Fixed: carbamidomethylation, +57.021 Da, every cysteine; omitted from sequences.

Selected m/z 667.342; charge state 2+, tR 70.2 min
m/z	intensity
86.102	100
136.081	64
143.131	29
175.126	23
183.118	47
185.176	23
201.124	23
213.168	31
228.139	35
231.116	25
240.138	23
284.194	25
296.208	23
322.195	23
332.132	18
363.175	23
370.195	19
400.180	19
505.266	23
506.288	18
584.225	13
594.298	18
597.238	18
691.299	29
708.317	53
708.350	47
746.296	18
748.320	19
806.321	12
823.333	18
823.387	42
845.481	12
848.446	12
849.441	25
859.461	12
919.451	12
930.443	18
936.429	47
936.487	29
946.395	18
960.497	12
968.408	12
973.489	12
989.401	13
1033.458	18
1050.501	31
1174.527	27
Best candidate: GLLNIDNGNTFR
Conf.: confident, 99%
Chemical formula: C57H92N18O19
Theoretical neutral mass: 1332.6786 Da
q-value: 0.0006
Residues the ladder does not order: G1-L3, G8-T10
Identified fragments:
175.13 y1
322.20 y2
594.30 y5
708.35 y6
823.39 y7
936.43 y8
1050.50 y9
284.19 b3
691.30 y6-NH3
806.32 y7-NH3
919.45 y8-NH3
1033.46 y9-NH3
363.18 internal-NTF
400.18 internal-IDNG

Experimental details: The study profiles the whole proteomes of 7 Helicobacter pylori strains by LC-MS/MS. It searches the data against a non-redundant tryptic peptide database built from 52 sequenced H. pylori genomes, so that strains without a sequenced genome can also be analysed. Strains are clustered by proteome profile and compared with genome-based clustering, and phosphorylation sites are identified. Cleaved with trypsin.